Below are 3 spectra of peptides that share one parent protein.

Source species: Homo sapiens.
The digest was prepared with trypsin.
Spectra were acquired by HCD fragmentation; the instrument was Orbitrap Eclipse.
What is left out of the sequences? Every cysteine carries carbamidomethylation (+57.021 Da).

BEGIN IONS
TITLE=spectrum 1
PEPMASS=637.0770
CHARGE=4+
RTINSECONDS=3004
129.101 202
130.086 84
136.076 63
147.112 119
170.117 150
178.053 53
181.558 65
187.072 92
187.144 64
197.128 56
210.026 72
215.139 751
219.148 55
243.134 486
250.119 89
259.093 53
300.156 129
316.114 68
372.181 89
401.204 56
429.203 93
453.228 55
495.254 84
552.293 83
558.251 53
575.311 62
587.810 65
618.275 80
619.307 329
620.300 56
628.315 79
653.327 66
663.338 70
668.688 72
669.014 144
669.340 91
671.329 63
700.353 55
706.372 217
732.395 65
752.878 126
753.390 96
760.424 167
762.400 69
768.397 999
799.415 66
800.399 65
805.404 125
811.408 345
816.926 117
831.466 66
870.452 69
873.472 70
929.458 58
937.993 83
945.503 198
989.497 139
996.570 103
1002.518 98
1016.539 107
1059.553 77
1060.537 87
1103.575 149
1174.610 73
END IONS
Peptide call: LEGELEELKAQMASAGQGKEEAVK 0.99
Identified fragments: 129.101 is y1-18; 130.086 is y1-17; 147.112 is y1; 187.072 is int(EG); 215.139 is a2; 243.134 is b2; 259.093 is int(EE); 300.156 is b3; 316.114 is int(EGE); 372.181 is int(ELE); 401.204 is a4; 429.203 is b4; 552.293 is y11^2+; 575.311 is y5; 587.810 is y12^2+; 653.327 is y13^2+; 671.329 is b6; 706.372 is y20^3+; 752.878 is y15^2+; 760.424 is y7; 768.397 is y22^3+; 800.399 is b23^3+; 811.408 is y23^3+; 816.926 is y16^2+; 873.472 is y17^2+; 937.993 is y18^2+; 945.503 is y9; 1002.518 is y19^2+; 1016.539 is y10; 1103.575 is y11; 1174.610 is y12

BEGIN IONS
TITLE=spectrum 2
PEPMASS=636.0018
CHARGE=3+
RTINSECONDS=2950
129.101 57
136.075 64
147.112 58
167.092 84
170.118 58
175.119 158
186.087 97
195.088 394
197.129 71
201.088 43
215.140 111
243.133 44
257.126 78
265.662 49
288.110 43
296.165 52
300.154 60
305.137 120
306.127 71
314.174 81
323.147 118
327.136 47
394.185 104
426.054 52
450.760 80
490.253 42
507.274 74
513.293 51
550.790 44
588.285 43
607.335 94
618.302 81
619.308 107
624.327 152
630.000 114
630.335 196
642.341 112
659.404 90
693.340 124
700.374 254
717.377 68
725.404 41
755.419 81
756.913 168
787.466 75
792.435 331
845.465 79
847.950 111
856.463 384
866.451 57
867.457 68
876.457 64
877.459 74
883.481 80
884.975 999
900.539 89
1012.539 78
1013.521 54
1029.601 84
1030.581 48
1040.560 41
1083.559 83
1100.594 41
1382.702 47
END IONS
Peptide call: HGQALGELAEQLEQARR 0.99
Identified fragments: 167.092 is a2; 175.119 is y1; 186.087 is int(GQ); 195.088 is b2; 201.088 is int(AE); 215.140 is int(EL-28); 243.133 is int(EL); 257.126 is int(GQA); 265.662 is y4^2+; 296.165 is int(ELA-18); 305.137 is b3-18; 306.127 is b3-17; 314.174 is int(ELA); 323.147 is b3; 394.185 is b4; 450.760 is y7^2+; 490.253 is b5-17; 507.274 is b5; 513.293 is y4-17; 550.790 is y9^2+; 607.335 is y10^2+; 624.327 is b12^2+; 630.000 is parent-18^3+; 630.335 is parent-17^3+; 642.341 is y5-17; 693.340 is b7; 700.374 is y12^2+; 755.419 is y6-17; 756.913 is y13^2+; 792.435 is y14^2+; 847.950 is y15-17^2+; 856.463 is y15^2+; 866.451 is b16^2+; 876.457 is y16-17^2+; 877.459 is b9; 883.481 is y7-17; 884.975 is y16^2+; 1012.539 is y8-17; 1083.559 is y9-17; 1100.594 is y9; 1382.702 is y12-17

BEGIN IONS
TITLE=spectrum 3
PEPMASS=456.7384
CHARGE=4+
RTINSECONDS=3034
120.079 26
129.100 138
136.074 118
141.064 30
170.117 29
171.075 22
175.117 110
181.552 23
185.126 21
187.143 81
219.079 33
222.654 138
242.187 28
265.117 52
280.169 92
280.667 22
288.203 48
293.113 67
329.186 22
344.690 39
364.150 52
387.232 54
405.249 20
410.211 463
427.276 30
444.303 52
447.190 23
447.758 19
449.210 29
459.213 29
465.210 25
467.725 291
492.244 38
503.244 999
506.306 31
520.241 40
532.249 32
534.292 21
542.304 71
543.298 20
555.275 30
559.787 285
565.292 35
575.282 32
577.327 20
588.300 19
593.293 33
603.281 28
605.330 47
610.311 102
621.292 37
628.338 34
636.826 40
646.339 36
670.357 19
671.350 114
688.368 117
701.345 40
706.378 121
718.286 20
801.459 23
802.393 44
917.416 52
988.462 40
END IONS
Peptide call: LKYEATIADMEDRLR 0.98
Identified fragments: 136.074 is immonium Y; 175.117 is y1; 185.126 is int(IA); 222.654 is y3^2+; 242.187 is b2; 265.117 is int(YE-28); 280.169 is y4^2+; 288.203 is y2; 293.113 is int(YE); 344.690 is y5^2+; 364.150 is int(YEA); 405.249 is b3; 410.211 is y6^2+; 427.276 is y3-17; 444.303 is y3; 459.213 is y7-17^2+; 467.725 is y7^2+; 492.244 is int(KYEA); 503.244 is y8^2+; 534.292 is b4; 542.304 is y4-17; 559.787 is y9^2+; 588.300 is b5-17; 605.330 is b5; 610.311 is y10^2+; 636.826 is y11-18^2+; 670.357 is y5-18; 671.350 is y5-17; 688.368 is y5; 701.345 is y12-18^2+; 706.378 is b6; 801.459 is b7-18; 802.393 is y6-17; 917.416 is y7-17; 988.462 is y8-17

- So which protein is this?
  Myosin-14 (MYH14, Q7Z406).